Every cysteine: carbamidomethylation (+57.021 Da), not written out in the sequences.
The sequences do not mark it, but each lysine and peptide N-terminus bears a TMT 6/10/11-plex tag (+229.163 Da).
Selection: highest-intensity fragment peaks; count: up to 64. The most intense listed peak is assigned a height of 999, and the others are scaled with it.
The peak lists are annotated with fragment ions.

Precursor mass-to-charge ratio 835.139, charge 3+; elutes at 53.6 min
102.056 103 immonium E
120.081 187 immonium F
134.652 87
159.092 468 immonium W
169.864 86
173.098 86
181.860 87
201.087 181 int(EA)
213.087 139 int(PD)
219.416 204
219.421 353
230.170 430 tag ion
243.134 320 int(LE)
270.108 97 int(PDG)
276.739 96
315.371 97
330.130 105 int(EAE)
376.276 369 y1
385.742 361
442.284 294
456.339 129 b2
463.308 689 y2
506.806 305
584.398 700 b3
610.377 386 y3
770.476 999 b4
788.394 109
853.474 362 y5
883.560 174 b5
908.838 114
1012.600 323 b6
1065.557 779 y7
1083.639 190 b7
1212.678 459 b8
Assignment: IIQWLEAEIIPDGWFSK
Posterior probability: 99%
Other possibilities: -
Modified residues: only the fixed ones
Calculated mass: 2502.3928 Da
Matched intensity: 77%
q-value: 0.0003
Protein match: Follistatin-related protein 1 (FSTL1, Q12841)
Species: Homo sapiens
Stretches of unproven order: I1-I2, P11-D12, G13-W14

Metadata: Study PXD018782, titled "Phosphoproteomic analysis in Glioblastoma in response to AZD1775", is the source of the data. Organism of origin: Homo sapiens. Enzyme used for proteolysis: trypsin. Fragmented using HCD.